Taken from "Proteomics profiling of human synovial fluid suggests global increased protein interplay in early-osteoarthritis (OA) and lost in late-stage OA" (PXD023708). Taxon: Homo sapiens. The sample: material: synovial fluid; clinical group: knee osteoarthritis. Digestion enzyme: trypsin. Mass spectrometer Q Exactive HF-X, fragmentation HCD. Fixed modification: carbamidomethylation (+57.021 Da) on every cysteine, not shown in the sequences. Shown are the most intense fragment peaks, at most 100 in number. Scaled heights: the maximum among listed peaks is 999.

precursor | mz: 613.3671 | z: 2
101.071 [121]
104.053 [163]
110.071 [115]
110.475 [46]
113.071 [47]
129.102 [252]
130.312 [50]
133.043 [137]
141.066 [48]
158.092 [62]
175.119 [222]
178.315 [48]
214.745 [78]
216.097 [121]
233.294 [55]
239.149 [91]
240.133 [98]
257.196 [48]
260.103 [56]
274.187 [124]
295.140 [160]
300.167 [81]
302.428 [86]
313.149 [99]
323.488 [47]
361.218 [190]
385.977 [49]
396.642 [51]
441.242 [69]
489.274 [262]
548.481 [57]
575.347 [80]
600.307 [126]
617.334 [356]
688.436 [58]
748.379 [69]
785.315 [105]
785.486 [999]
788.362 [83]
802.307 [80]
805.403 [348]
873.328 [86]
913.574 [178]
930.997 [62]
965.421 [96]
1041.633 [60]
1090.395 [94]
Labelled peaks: 175.12 -> y1 | 274.19 -> y2 | 575.35 -> y5 | 688.44 -> y6 | 785.49 -> y7 | 913.57 -> y8 | 1041.63 -> y9 | 313.15 -> b3 | 441.24 -> b4 | 158.09 -> y1-17 | 295.14 -> b3-18 | 101.07 -> imm(Q)
Suggested sequence: PSQKPLSITVR
Confidence: 0.99
Other possibilities: none
PTMs: none
Formula: C54H96N16O16
Theoretical neutral mass: 1224.7190 Da
Matched intensity: 37%
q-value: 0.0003
From protein: Complement C3 (C3, P01024)
Neutral mass: 1224.720 Da